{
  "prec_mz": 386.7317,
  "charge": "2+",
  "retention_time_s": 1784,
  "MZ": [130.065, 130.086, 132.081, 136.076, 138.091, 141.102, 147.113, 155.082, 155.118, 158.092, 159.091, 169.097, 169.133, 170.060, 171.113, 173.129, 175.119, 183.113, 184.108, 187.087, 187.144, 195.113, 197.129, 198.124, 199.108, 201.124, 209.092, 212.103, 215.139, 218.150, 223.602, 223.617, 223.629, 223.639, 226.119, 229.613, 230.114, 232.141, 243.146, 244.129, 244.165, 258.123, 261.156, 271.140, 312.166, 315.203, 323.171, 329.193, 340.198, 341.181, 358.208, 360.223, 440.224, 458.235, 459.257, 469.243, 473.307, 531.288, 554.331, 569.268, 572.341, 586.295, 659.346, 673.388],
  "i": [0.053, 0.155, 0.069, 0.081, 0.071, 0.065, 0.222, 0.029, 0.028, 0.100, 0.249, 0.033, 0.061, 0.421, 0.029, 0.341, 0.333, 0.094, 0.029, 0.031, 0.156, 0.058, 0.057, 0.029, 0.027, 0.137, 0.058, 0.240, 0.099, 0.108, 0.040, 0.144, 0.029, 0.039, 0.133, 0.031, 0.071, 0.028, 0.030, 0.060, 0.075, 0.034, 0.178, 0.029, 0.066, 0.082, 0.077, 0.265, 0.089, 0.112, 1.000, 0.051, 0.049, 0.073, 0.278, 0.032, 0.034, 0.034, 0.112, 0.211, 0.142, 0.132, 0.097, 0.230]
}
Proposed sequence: VTLTPNK
Confidence: very strong, 98%
PTMs: none | Precursor mass error: -0.3 ppm | Bond coverage: 6 of 6 | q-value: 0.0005 | Measured neutral mass: 771.449 Da
Peak annotations: {"y1-NH3": 130.086, "y1": 147.113, "int. TP-CO": 171.113, "a2": 173.129, "b2-H2O": 183.113, "int. PN-CO": 184.108, "int. TL-CO": 187.144, "int. TL-H2O": 197.129, "int. TP": 199.108, "b2": 201.124, "int. PN": 212.103, "int. TL": 215.139, "y2-H2O": 243.146, "y2-NH3": 244.129, "y2": 261.156, "y3-H2O": 340.198, "y3-NH3": 341.181, "y3": 358.208, "y4": 459.257, "y5-H2O": 554.331, "y5": 572.341, "y6": 673.388}

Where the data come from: The sample under study is from Cajanus cajan. Conditions of this sample: material: leaf. The digesting enzyme was trypsin. Acquisition instrument: Q Exactive HF.